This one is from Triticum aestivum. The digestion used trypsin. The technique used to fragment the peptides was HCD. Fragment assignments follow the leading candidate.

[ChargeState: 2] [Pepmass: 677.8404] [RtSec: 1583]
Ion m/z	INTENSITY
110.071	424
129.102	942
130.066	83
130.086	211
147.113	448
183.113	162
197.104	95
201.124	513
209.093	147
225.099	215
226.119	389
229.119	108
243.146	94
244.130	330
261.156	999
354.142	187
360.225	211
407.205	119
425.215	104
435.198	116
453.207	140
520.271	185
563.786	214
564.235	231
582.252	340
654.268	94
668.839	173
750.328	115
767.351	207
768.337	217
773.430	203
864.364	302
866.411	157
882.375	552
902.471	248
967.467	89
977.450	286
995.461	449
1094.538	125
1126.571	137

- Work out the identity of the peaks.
  y1 +K at 147.11, y2 +N at 261.16, y3 +V at 360.23, y6 +WNL at 773.43, y7 +E at 902.47, y8++ +H at 520.27, y9 +S at 1126.57, y9++ at 563.79, b2 +EV at 229.12, b4 +SH at 453.21, b5 +E at 582.25, b6 +W at 768.34, b7 +N at 882.38, b8 +L at 995.46, b9 +V at 1094.54, y1-H2O at 129.10, y1-NH3 at 130.09, y2-H2O at 243.15, y2-NH3 at 244.13, b4-H2O at 435.20, b6-H2O at 750.33, b7-H2O at 864.36, b8-H2O at 977.45, a2 at 201.12, a4 at 425.22, a8 at 967.47, precursor-H2O++ at 668.84, SH-CO internal at 197.10, SH internal at 225.10, SHE internal at 354.14, Imm-H at 110.07

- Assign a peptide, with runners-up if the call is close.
  EVSHEWNLVNK [99%]

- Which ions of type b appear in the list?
  b2, b4, b5, b6, b7, b8 and b9.

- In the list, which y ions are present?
  y1, y2, y3, y6, y7, y8 and y9.